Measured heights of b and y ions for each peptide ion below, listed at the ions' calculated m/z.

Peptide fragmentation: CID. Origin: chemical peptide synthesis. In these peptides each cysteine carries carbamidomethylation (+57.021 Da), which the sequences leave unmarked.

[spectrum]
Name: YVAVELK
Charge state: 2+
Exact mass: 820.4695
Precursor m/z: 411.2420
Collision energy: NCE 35
Mass|Intensity|Annotation
260.197|5|y2
263.139|35|b2
334.176|3|b3
389.239|1|y3
488.308|4|y4
559.345|100|y5
562.287|3|b5
658.413|3|y6

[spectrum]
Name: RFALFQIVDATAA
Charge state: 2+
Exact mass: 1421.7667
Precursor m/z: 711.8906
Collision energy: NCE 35
Mass|Intensity|Annotation
448.204|5|y5
488.298|8|b4
545.806|8|b9++
547.272|8|y6
581.324|25|b10++
631.848|88|b11++
635.366|10|b5
660.356|10|y7
667.367|100|b12++
763.425|8|b6
788.415|2|y8
876.509|12|b7
935.483|2|y9
975.577|20|b8
1090.604|5|b9
1161.641|12|b10
1262.689|5|b11

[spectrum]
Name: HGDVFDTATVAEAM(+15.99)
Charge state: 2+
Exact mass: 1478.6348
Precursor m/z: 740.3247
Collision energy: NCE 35
Mass|Intensity|Annotation
237.090|18|y2
366.133|7|y3
409.183|3|b4
422.185|1|b8++
437.170|54|y4
472.709|8|b9++
522.243|6|b10++
536.238|15|y5
556.251|20|b5
557.762|24|b11++
622.283|20|b12++
637.286|21|y6
657.802|31|b13++
671.278|8|b6
708.323|59|y7
772.326|11|b7
809.371|5|y8
843.363|22|b8
924.398|6|y9
944.411|16|b9
1043.479|100|b10
1071.466|5|y10
1114.516|36|b11
1243.559|38|b12
1314.596|42|b13

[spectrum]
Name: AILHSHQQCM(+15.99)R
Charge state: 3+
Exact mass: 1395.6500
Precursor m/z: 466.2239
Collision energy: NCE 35
Mass|Intensity|Annotation
175.119|10|y1
185.128|7|b2
369.655|7|y5++
394.214|7|b7++
435.271|10|b4
438.184|7|y6++
458.243|17|b8++
482.185|17|y3
550.230|21|y8++
606.772|100|y9++
611.776|14|b10++
659.362|7|b6